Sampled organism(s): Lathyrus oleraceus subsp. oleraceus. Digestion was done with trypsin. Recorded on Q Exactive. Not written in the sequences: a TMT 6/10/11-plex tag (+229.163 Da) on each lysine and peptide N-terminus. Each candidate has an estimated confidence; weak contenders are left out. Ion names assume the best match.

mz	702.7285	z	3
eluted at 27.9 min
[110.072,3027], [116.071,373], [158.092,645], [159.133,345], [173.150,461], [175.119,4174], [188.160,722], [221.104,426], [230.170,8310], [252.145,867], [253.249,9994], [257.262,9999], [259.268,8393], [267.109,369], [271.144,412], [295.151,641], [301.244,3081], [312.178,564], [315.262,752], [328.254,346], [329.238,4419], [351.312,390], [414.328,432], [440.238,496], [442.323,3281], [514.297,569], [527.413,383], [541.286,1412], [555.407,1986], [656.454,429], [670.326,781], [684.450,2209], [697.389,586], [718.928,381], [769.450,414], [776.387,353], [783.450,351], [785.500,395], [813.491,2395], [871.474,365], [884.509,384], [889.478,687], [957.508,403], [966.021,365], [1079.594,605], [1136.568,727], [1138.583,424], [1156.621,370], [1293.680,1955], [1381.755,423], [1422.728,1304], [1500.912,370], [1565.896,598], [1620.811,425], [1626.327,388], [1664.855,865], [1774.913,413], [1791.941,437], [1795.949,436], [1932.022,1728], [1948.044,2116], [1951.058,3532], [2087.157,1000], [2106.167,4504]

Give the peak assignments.
175.119 y1 +R
312.178 y2 +H
440.238 y3 +Q
541.286 y4 +T
271.144 y4++
670.326 y5 +E
514.297 y6++ +K
1156.621 y7 +E
1293.680 y8 +H
1422.728 y9 +E
776.387 y10++ +E
1664.855 y11 +L
889.478 y12++ +L
329.238 b1 +V
442.323 b2 +L
555.407 b3 +L
684.450 b4 +E
813.491 b5 +E
1079.594 b7 +HE
718.928 b8++ +K
1565.896 b9 +E
783.450 b9++
158.092 y1-NH3
295.151 y2-NH3
301.244 a1
414.328 a2
527.413 a3
656.454 a4
785.500 a5
2106.167 precursor
110.072 H immonium
230.170 intact tag

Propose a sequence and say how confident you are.
VLLEEHEKETQHR (very strong)

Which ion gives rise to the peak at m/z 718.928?
It is b8++ at m/z 718.928: the first 8 residues (VLLEEHEK), charge 2+.

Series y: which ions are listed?
y1, y2, y3, y4, y5, y6, y7, y8, y9, y10, y11 and y12.

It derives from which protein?
Vicilin (P13918, Pisum sativum), residues 196 to 208; number of other genes with the same peptide: 5.